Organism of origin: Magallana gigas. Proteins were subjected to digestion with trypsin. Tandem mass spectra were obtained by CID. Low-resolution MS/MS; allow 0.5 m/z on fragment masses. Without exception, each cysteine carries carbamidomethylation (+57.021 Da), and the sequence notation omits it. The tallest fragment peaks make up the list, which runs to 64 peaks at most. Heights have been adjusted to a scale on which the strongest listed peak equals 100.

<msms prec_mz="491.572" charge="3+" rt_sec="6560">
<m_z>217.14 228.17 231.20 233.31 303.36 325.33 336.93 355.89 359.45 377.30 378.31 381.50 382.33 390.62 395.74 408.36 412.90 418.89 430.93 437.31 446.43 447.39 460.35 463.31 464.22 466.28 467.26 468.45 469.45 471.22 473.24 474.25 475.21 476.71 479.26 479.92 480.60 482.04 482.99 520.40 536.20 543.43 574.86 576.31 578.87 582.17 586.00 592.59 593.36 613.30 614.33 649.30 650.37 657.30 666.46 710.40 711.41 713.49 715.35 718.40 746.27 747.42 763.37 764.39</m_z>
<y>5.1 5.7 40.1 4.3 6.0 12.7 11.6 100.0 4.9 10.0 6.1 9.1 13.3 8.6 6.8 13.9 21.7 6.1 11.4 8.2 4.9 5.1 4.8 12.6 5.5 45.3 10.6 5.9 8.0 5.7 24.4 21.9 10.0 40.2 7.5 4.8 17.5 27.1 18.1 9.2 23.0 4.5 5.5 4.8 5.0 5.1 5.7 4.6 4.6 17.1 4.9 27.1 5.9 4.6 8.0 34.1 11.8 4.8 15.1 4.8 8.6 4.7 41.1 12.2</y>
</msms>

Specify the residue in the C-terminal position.
Arginine (R)

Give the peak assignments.
466.28 [y3 +YQR]; 613.30 [y4 +F]; 710.40 [y5 +P]; 355.89 [y5++]; 412.90 [y6++ +N]; 469.45 [y7++ +L]; 437.31 [b3 +FCE]; 536.20 [b4 +V]; 649.30 [b5 +L]; 325.33 [b5++]; 763.37 [b6 +N]; 382.33 [b6++]; 430.93 [b7++ +P]; 467.26 [y3 iso1]; 614.33 [y4 iso1]; 650.37 [b5 iso1]; 711.41 [y5 iso1]; 764.39 [b6 iso1]

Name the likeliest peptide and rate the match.
  FCEVLNPFYQR: confident

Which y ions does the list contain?
y3, y4, y5, y6 and y7.

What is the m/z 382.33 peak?
mz=382.33; ion=b6++; description=the first 6 residues (FCEVLN), charge 2+

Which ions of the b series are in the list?
b3, b4, b5, b6 and b7.

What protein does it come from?
Uncharacterized protein (A0A8W8M7A8), residues 1645 to 1655; the same sequence is also encoded elsewhere (other genes: 1).